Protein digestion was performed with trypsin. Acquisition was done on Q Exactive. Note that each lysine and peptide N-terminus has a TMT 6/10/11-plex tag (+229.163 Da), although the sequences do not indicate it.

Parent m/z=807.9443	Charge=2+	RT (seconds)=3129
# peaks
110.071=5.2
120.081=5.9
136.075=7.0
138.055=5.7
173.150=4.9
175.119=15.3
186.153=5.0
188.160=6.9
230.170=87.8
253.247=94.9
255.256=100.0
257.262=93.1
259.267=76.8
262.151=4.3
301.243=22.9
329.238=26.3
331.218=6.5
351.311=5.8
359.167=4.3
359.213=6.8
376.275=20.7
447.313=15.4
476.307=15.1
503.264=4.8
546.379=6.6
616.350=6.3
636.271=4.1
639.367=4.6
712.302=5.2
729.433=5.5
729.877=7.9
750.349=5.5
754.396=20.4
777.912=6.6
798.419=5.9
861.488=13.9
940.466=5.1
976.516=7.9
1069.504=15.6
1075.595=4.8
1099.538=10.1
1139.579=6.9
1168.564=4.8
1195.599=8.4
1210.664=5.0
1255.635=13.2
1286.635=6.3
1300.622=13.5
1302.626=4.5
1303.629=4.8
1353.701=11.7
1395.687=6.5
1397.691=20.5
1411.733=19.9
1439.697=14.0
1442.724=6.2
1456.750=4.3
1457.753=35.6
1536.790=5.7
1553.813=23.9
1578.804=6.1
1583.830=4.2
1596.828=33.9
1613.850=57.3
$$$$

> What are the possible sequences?
VFYDGEEVAK (secure, 99%)

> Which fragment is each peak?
{"whole tag": 230.17, "b1": 329.24, "a1": 301.24, "y1": 376.28, "b4": 754.40, "b7": 1069.50, "y2": 447.31, "b2": 476.31, "y6": 861.49, "y7": 976.52, "Imm-Y": 136.08, "y8": 1139.58, "y3": 546.38, "y9": 1286.64, "Imm-F": 120.08, "b6": 940.47, "b8": 1168.56, "b3": 639.37}

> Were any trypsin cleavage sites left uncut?
Zero.